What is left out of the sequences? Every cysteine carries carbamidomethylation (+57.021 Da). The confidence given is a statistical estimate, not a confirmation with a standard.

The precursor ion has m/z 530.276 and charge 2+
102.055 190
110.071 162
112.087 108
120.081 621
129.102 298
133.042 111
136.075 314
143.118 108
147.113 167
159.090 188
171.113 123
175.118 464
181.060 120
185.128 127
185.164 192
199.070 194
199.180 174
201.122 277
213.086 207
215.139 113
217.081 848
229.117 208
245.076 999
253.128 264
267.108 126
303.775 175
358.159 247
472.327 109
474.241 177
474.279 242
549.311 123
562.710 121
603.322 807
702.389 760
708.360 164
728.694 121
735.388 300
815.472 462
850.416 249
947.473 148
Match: DELVEWIR
Certainty: 98%
Chemical formula: C48H74N12O15 | Matched intensity: 53% | Bond coverage: 5 of 7 | Source protein: Reticulocalbin-3 (LOC116295844, A0A6P8HWB0) | Observed mass: 1058.537 Da | Order not shown by the fragments: D1-E2, W6-I7
Annotated peaks: 102.06 is imm(E), 112.09 is imm(R-NH3), 159.09 is imm(W), 175.12 is y1, 201.12 is int(VE-CO), 217.08 is a2, 229.12 is int(VE), 245.08 is b2, 358.16 is b3, 474.28 is y3, 603.32 is y4, 702.39 is y5, 815.47 is y6
Probable second peptide in the scan: IPDWFLNR, 2+, precursor 530.78. Ions: 549.31 is y4, 735.39 is y5, 850.42 is y6, 947.47 is y7

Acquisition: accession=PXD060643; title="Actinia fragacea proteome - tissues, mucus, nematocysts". Source species: Actinia fragacea. Conditions of this sample: extract: SDT buffer protein extract, trypsin digest. Enzyme used for proteolysis: trypsin. MS instrument: Q Exactive HF | fragmentation: HCD.